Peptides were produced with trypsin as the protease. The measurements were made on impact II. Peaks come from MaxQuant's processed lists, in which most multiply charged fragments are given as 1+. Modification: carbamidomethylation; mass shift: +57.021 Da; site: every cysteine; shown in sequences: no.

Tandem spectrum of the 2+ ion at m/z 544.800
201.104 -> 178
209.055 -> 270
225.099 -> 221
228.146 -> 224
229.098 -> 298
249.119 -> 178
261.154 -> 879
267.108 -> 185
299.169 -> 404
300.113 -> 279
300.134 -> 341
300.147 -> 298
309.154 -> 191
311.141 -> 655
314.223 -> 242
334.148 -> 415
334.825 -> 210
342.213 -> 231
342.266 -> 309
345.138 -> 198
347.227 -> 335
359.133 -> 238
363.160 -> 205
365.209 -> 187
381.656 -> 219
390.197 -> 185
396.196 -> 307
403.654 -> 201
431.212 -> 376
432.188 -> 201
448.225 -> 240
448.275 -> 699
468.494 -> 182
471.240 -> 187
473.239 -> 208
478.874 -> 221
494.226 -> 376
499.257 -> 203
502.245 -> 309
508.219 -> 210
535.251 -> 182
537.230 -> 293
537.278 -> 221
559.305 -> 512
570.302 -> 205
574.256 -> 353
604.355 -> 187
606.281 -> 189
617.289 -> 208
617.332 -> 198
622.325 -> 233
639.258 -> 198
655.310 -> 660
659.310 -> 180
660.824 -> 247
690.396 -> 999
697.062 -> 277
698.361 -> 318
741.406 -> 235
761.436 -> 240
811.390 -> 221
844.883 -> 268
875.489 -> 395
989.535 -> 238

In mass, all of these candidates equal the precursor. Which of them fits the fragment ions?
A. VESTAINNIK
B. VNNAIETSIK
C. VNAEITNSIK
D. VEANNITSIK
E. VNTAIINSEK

VNNAIETSIK, option B. b and y ions that find a matching peak: 1 for A, 6 for B, 3 for C, 3 for D and 2 for E.

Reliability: 99%
Peak identities:
y6: 690.396
y4: 448.275
b3-NH3: 311.141
y5-H2O: 559.305
int. NAI: 299.169
y8: 875.489
int. IETS: 431.212
y3: 347.227
y7: 761.436
y9: 989.535
b8-H2O: 811.390